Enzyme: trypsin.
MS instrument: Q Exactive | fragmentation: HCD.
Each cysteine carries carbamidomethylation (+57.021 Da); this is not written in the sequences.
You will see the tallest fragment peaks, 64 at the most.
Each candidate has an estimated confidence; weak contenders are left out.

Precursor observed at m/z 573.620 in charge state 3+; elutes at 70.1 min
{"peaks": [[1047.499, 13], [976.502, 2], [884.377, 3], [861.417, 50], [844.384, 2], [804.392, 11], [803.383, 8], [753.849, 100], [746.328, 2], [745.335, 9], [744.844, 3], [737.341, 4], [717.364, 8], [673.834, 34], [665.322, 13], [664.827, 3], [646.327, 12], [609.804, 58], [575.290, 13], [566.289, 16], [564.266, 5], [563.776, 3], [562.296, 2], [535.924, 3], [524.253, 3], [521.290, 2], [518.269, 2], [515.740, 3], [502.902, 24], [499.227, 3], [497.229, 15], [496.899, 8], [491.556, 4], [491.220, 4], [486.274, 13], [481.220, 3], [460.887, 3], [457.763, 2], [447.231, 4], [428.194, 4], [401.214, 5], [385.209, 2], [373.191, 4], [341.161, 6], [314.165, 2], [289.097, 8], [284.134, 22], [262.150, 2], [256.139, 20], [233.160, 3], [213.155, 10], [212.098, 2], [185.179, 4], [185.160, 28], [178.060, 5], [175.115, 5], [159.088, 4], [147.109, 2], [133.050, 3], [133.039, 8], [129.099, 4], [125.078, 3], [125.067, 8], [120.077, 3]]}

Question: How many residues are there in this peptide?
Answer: 16 residues long.

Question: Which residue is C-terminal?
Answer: R = arginine.

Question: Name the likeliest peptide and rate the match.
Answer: LVCQSCGLAAGSRPSR
ID confidence: near certain

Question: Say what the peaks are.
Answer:
y(2): 262.150
int CQ: 289.097
b(3): 373.191
y(9)^2+: 457.763
y(10)^2+: 486.274
y(14)^3+: 502.902
y(15)^3+: 535.924
y(11)^2+: 566.289
y(12)^2+: 609.804
y(13)-H2O^2+: 664.827
y(13)-NH3^2+: 665.322
y(13)^2+: 673.834
y(14)-H2O^2+: 744.844
y(14)-NH3^2+: 745.335
y(14)^2+: 753.849
y(15)^2+: 803.383